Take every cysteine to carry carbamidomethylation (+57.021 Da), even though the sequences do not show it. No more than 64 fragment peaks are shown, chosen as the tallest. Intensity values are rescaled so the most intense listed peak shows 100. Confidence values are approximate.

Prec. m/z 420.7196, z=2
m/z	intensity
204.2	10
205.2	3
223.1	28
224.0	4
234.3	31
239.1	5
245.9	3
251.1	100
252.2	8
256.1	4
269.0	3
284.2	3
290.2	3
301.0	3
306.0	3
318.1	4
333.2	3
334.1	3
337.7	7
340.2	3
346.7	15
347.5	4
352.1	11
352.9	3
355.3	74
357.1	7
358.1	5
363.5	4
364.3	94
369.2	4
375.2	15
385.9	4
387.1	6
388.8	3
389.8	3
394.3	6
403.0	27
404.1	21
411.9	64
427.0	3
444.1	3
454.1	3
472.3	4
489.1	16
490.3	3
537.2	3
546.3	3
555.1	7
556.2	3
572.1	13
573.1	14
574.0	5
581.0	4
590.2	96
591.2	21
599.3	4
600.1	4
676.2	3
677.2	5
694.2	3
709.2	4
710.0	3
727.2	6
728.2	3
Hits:
1. LHTNGNGK [99%]
PTMs: none; Calculated monoisotopic mass: 839.4250 Da; Precursor mass error: -0.4 ppm; Matched intensity: 57%; Bond coverage: 7 of 7; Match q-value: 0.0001; Species: Bacillus subtilis; Observed mass: 839.425 Da
Assigned peaks:
204.2: y2+
223.1: a2+
251.1: b2+
318.1: y3+
334.1: b3-H2O+
352.1: b3+
364.3: y7++
375.2: y4+
411.9: parent-H2O++
489.1: y5+
490.3: y5+ isotope
590.2: y6+
591.2: y6+ isotope
677.2: b7-NH3+
694.2: b7+
709.2: y7-H2O+

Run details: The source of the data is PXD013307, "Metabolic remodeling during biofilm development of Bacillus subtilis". Taxon: Bacillus subtilis subsp. subtilis NCIB 3610 = ATCC 6051 = DSM 10. Conditions of this sample: strain: NCIB 3610; material: pellicle biofilm cells; time: 28 h. Digested with trypsin. Fragmentation technique: HCD. Expect fragment mass errors of up to 0.5 m/z.